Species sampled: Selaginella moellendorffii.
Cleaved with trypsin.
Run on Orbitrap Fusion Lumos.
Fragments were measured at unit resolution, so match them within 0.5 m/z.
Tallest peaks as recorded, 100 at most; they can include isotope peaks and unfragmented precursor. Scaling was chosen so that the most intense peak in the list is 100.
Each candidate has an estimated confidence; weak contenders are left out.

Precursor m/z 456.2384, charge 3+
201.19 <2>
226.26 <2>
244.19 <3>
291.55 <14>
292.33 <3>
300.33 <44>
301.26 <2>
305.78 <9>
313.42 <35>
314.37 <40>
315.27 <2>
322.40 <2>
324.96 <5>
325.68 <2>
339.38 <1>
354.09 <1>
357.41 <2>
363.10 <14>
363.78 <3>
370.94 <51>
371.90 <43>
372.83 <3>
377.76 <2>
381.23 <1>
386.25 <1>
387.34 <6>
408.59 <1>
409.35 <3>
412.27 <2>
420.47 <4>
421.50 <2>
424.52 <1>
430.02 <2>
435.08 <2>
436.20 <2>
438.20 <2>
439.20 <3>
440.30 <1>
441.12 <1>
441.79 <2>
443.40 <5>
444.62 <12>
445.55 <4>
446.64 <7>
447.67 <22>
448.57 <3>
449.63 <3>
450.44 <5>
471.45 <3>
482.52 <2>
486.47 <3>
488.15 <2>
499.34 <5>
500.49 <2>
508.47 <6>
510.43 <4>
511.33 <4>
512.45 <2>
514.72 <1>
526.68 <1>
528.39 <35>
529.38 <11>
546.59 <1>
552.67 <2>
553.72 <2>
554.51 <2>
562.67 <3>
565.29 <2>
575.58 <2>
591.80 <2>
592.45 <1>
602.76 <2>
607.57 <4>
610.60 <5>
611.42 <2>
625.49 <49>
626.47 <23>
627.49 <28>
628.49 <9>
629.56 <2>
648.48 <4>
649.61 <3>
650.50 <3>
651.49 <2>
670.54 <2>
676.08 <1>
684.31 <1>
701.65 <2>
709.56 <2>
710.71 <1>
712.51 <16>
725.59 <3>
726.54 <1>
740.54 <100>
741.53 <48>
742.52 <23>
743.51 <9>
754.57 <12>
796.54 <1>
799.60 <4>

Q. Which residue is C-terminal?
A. Lysine [K].

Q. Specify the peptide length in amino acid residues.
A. It has 12 residues.

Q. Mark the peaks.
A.
| m/z | ion |
|---|---|
| 625.49 | y5 |
| 313.42 | y5^2 |
| 740.54 | y6 +D |
| 370.94 | y6^2 |
| 244.19 | b2 +DK |
| 471.45 | b4 +LN |
| 627.49 | b6 +GV |
| 314.37 | b6^2 |
| 363.10 | b7-H2O^2 |
| 528.39 | y4 or b5 |
| 628.49 | b6 isotope |
| 741.53 | y6 isotope |

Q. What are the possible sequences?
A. {"DKLNGVDPYFAK": "very high, 99%"}

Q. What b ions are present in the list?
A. b2, b4 and b6.